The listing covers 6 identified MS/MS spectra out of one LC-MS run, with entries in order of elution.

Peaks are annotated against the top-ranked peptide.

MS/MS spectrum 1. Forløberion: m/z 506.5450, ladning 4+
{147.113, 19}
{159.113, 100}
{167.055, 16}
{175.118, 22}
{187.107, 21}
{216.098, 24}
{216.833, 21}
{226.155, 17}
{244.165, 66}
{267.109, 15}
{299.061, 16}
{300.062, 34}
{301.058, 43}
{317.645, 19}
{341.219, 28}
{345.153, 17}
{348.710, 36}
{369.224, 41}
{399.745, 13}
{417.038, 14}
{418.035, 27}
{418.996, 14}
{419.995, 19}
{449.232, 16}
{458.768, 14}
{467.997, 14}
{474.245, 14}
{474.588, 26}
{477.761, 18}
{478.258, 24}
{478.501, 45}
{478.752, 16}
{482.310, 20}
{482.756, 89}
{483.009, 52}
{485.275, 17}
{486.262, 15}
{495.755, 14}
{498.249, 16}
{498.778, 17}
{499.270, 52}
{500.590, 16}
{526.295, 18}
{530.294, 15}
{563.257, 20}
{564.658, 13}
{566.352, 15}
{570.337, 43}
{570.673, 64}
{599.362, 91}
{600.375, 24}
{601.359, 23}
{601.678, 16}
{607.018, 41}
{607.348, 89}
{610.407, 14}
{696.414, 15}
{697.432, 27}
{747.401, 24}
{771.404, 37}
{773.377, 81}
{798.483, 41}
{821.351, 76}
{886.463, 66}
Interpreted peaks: {"y1+": 147.11, "a2+": 159.11, "b2+": 187.11, "y2-H2O+": 226.16, "y2+": 244.17, "y3+": 341.22, "y10++": 566.35, "y15+++": 570.34, "y15+++ isotope": 570.67}
Best match: SVQPQSHKPQPARKLPPK (prob. 90%)
Monoisotopic mass: 2022.1487 Da; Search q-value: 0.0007; Protein's organism: Mus musculus

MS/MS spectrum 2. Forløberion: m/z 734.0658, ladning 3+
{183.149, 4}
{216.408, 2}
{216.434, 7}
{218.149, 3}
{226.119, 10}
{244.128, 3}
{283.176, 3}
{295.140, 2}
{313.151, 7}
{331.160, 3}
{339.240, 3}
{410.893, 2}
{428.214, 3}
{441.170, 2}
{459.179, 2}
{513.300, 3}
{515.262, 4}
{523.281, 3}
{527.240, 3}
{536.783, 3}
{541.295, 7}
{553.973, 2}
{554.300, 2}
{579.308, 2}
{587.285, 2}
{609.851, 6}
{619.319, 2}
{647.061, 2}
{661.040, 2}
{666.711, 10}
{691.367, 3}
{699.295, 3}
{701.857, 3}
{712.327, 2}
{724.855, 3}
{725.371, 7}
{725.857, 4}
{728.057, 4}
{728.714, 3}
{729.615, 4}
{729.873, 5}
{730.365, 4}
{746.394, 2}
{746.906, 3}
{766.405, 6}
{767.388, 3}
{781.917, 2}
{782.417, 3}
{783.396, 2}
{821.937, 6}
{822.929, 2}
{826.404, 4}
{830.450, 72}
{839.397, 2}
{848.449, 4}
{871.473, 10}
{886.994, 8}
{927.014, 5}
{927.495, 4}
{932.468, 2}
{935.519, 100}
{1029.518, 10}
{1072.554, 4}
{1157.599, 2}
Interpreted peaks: {"internal PAG": 226.12, "internal DK": 244.13, "b3-H2O+": 313.15, "b3+": 331.16, "internal KPI": 339.24, "b4+": 428.21, "a5+": 513.30, "b5-H2O+": 523.28, "b5+": 541.30, "internal PAGTAR": 554.30, "y19+++": 666.71, "b7-H2O+": 691.37, "parent-H2O+++": 728.06, "y14++": 746.39, "b8+": 766.41, "y15++": 781.92, "y15++ isotope": 782.42, "y16-NH3++": 821.94, "y16++": 830.45, "y17++": 886.99, "y18-NH3++": 927.01, "y18++": 935.52}
Best match: SDKPIPAGTARPNTFLRGSSK (prob. 90%)
Monoisotopic mass: 2199.1760 Da; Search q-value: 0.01; Protein's organism: Mus musculus

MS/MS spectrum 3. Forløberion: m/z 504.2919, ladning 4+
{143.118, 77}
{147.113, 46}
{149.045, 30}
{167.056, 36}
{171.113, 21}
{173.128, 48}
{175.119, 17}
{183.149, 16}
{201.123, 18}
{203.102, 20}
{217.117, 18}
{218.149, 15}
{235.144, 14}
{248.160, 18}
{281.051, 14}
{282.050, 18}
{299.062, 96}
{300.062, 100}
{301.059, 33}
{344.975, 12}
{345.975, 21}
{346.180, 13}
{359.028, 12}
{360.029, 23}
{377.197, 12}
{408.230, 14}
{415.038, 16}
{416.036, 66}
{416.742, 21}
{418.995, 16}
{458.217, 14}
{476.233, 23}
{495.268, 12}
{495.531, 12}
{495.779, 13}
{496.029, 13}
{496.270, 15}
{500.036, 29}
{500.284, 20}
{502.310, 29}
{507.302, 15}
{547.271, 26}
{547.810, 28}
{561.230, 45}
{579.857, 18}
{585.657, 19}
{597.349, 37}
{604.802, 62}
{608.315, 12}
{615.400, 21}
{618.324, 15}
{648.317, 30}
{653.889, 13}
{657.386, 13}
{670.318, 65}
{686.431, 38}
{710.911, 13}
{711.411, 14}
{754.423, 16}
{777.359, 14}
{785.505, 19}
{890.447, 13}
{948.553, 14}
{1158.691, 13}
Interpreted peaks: {"y1+": 147.11, "y2+": 248.16, "b6-NH3++": 346.18, "parent-NH3++++": 500.04, "parent-NH3++++ isotope": 500.28, "b4+": 507.30, "y9++": 547.81, "y10++": 597.35, "y11++": 653.89, "y12++": 710.91, "y12++ isotope": 711.41, "y13++": 754.42}
Best match: KIQHSNIVTLREVFTTK (prob. 90%)
Monoisotopic mass: 2013.1371 Da; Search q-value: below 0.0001; Protein's organism: Mus musculus

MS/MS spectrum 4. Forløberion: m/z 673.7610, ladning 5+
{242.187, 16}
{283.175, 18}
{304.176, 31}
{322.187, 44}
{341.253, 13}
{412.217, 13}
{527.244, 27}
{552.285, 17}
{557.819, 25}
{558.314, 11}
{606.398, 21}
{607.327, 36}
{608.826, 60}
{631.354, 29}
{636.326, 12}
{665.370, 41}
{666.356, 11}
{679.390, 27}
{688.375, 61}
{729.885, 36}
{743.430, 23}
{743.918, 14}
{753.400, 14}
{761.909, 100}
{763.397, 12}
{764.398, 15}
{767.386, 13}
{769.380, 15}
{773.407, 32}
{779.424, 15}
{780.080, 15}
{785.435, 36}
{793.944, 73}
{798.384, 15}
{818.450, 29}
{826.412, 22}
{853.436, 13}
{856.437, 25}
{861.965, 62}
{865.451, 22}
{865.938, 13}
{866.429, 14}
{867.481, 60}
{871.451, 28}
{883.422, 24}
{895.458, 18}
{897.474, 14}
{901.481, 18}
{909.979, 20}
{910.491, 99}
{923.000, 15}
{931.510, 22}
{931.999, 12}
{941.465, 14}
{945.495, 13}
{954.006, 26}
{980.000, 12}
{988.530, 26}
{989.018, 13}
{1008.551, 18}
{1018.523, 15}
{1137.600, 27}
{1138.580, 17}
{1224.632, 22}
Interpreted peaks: {"b3-H2O+": 304.18, "b3+": 322.19, "b11++": 552.29, "y10++": 557.82, "b6+": 607.33, "b12++": 608.83, "y11++": 631.35, "b13++": 665.37, "y12++": 688.38, "b14++": 729.89, "y13-NH3++": 753.40, "y13++": 761.91, "b15-H2O++": 764.40, "b15++": 773.41, "y14++": 818.45, "b17-H2O++": 856.44, "y15++": 861.97, "b17++": 865.45, "y16-H2O++": 901.48, "y16++": 910.49, "y17-NH3++": 945.50, "y17++": 954.01, "y18++": 1018.52}
Best match: HAIPSTERGPGLLESPSIFNFTADRLINGVR (prob. 90%)
Monoisotopic mass: 3363.7688 Da; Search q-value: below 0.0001; Protein's organism: Mus musculus

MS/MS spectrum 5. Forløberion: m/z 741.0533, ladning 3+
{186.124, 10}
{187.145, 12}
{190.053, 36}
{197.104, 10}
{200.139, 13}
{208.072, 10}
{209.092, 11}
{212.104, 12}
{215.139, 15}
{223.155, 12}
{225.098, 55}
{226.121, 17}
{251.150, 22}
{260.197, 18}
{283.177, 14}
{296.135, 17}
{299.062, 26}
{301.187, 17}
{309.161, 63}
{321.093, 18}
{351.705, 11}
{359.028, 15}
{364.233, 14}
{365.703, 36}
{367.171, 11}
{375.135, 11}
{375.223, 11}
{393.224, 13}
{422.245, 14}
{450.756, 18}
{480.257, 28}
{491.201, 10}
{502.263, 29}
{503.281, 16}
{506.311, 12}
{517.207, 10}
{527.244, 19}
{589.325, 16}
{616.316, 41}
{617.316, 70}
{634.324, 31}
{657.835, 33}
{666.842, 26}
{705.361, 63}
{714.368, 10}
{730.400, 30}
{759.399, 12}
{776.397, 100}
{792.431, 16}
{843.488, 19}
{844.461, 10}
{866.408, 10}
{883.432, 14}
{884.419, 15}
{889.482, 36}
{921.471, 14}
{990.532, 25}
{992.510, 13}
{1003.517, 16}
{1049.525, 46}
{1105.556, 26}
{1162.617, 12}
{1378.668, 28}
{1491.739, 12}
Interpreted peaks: {"internal TL-CO": 187.15, "a2+": 197.10, "internal TL": 215.14, "internal LH-CO": 223.16, "b2+": 225.10, "internal LH": 251.15, "y2+": 260.20, "b3+": 296.14, "b6++": 309.16, "internal LHI": 364.23, "b7++": 365.70, "b4+": 367.17, "internal MQD": 375.14, "y3+": 375.22, "internal HAAL": 393.22, "b8++": 422.25, "b9++": 450.76, "b5+": 480.26, "b10++": 502.26, "y4+": 503.28, "a6+": 589.33, "b12++": 616.32, "b6+": 617.32, "y5+": 634.32, "b13-H2O++": 657.84, "b13++": 666.84, "y6+": 705.36, "b7+": 730.40, "y7+": 776.40, "b8+": 843.49, "y8+": 889.48, "y9+": 990.53, "b10+": 1003.52, "y10+": 1105.56, "y13+": 1378.67}
Best match: SHAALHILGCLDTLAAMQDLK (prob. 99%)
Monoisotopic mass: 2220.1395 Da; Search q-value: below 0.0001; Protein's organism: Mus musculus

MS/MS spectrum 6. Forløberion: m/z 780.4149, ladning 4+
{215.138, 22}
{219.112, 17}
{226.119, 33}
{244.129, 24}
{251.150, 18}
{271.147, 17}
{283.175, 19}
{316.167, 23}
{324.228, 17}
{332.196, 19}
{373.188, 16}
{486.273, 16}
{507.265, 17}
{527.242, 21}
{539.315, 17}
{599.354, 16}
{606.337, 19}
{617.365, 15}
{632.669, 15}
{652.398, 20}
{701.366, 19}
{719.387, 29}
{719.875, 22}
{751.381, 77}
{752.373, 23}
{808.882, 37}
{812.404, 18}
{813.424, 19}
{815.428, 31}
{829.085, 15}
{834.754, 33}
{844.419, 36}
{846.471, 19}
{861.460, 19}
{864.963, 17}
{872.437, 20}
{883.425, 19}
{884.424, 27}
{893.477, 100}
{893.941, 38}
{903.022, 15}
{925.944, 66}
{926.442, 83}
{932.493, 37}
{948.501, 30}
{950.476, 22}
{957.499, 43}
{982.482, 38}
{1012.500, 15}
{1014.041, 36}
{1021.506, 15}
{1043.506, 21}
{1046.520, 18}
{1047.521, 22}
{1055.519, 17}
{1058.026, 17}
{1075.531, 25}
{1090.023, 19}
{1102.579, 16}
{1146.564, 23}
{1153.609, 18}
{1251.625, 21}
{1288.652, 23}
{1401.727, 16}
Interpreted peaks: {"b3-H2O+": 226.12, "b3+": 244.13, "internal LLP": 324.23, "internal AFL": 332.20, "b4-H2O+": 373.19, "b5-H2O+": 486.27, "internal PILSQ": 539.32, "b6-H2O+": 599.35, "b6+": 617.37, "internal PILSQI": 652.40, "y14++": 751.38, "y15++": 808.88, "y23+++": 834.75, "y16++": 844.42, "y17-CH4SO++": 893.94, "y17++": 925.94, "y17++ isotope": 926.44, "y18++": 982.48, "y19++": 1046.52, "y20-CH4SO++": 1058.03, "y20++": 1090.02, "y21++": 1146.56, "y23++": 1251.63}
Best match: TAAFLLPILSQIYADGPGEALRAM[+15.9949]KENGR (prob. 90%)
Monoisotopic mass: 3117.6281 Da; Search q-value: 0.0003; Protein's organism: Mus musculus

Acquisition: The sample is from Mus musculus. The digesting enzyme was trypsin. Fragmentation was carried out by HCD, with Q Exactive HF-X as the instrument.